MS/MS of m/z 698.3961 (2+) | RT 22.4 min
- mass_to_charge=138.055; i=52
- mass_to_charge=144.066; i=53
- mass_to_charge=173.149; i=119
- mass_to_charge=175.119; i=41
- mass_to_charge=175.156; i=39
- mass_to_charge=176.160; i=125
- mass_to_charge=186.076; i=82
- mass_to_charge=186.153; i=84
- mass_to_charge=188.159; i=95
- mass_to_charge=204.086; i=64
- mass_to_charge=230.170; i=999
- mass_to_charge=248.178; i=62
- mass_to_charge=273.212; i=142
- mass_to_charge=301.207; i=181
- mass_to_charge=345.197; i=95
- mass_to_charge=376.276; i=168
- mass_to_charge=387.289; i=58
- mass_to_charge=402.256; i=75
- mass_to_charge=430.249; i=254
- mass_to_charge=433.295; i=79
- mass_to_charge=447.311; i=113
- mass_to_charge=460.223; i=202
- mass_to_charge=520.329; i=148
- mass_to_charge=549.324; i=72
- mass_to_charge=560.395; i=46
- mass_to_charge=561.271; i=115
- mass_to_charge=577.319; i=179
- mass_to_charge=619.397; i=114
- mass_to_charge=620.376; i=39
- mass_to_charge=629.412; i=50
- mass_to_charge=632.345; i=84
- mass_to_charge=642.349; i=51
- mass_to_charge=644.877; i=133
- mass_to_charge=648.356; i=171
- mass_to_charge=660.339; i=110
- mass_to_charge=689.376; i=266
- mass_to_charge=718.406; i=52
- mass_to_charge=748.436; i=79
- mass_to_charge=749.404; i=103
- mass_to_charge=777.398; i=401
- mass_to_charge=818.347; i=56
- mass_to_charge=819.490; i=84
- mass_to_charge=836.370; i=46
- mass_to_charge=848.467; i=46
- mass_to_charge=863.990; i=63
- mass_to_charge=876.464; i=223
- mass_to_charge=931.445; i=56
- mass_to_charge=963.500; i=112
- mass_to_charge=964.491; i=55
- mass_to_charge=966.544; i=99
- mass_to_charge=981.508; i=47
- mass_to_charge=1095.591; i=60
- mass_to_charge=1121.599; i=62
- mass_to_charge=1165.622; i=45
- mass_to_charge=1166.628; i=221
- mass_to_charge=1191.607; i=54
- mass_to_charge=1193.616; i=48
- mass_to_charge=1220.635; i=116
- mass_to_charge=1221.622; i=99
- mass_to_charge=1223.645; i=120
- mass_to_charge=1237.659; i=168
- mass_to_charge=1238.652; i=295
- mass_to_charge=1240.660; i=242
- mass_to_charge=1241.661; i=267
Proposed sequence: (tmt)-AQ(deam)FDLAFVVR
Chance of being right: 0.75
Other candidates: (tmt)-SMTVEVSGK(tmt) (prob. 0.05); none of these (prob. 0.20)
The evidence is split between these peptides.
Measured neutral mass: 1394.778 Da
Peak annotations, assuming the first:
mz,ion
175.12,y1
230.17,whole tag
273.21,a1
301.21,b1
402.26,a2
430.25,b2
520.33,y4
549.32,a3
577.32,b3
848.47,a6
876.46,b6
966.54,y8
1095.59,y9

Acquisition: Sampled organism(s): Homo sapiens. Conditions of this sample: material: vitreous humor. Peptides were produced with trypsin as the protease. Fragmentation: HCD; instrument: Orbitrap Exploris 480.